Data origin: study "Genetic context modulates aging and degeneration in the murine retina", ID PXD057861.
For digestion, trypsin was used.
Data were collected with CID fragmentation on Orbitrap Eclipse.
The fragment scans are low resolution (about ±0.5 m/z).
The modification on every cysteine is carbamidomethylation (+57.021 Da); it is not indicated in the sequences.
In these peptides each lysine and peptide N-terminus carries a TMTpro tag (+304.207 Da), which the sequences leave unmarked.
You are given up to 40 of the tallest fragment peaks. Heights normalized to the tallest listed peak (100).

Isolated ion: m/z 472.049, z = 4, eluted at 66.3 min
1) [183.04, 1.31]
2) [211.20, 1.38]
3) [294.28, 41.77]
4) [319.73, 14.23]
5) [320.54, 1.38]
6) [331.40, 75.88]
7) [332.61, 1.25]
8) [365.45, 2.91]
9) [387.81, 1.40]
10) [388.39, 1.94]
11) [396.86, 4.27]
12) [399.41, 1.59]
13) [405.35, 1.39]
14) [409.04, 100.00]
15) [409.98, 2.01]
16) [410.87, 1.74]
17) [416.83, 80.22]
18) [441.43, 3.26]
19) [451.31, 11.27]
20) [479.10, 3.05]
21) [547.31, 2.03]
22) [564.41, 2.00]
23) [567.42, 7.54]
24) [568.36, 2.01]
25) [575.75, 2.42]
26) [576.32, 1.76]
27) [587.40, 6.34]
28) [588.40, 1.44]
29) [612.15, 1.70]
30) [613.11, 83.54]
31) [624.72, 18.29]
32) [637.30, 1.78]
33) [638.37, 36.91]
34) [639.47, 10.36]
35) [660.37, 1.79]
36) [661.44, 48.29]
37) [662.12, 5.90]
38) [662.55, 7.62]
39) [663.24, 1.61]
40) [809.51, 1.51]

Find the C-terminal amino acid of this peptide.
K = lysine.

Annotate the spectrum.
y1: 451.31
y2: 564.41
y3: 661.44
y3(2+): 331.40
y4(3+): 365.45
y5(2+): 575.75
y6(2+): 624.72
y6(3+): 416.83
b3: 638.37
b3(2+): 319.73
b5(2+): 396.86
b6(2+): 613.11
b3 13C: 639.47

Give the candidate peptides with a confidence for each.
DFAPGKPLK
Conf.: confident

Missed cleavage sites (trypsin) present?
None were missed.

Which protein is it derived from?
Aconitate hydratase, mitochondrial (Aco2, Q99KI0), residues 731 to 739.

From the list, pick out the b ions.
b3, b5 and b6.

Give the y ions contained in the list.
y1, y2, y3, y4, y5 and y6.